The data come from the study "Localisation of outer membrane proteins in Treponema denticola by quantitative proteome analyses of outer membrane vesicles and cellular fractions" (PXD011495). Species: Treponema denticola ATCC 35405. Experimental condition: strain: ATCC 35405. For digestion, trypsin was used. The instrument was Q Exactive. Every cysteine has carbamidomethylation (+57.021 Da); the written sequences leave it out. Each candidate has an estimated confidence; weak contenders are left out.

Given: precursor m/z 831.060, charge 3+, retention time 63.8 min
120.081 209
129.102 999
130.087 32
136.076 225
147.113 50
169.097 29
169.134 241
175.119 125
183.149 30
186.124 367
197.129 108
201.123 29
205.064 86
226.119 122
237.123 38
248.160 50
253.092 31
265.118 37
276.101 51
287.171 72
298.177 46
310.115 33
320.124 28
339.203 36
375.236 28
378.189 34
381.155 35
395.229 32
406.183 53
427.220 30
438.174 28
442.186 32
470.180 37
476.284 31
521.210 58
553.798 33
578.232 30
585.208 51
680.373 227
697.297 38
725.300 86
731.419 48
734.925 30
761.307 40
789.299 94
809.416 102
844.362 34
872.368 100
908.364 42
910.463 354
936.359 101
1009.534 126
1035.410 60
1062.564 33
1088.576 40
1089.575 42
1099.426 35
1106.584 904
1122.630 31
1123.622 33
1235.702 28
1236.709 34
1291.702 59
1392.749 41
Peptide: M(+15.99)GAGHDGFFYTGKPVTEGFTSIR, 0.99
Calculated mass: 2490.1638 Da | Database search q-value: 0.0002 | Measured neutral mass: 2490.158 Da | Residues the ladder does not order: M1-G2, G4-H5, G7-F8, G12-K13, G18-F19, S21-I22
Interpreted peaks:
ion	m/z
y10	1106.58
int GK	186.12
y8	910.46
int PV-CO	169.13
y6	680.37
imm. Y	136.08
imm. F	120.08
y9	1009.53
y1	175.12
int PV	197.13
y7	809.42
b9	936.36
b9-CH4SO	872.37
b8	789.30
b2	205.06
b8-CH4SO	725.30
int TGK	287.17
y12	1291.70
b6-CH4SO	521.21
b5-CH4SO	406.18
b3	276.10
b6	585.21
int PVT	298.18
y10-H2O 13C	1089.58
y13	1392.75
y10-H2O	1088.58
a8	761.31
int YT-CO	237.12
int YT	265.12
b5	470.18
int AGHD	381.16
b10	1099.43
y10^2	553.80
int GHD	310.12
a5	442.19
int HD	253.09
y4	476.28
b7-CH4SO	578.23
int PVTE	427.22
int VT	201.12
y3	375.24
int DGF	320.12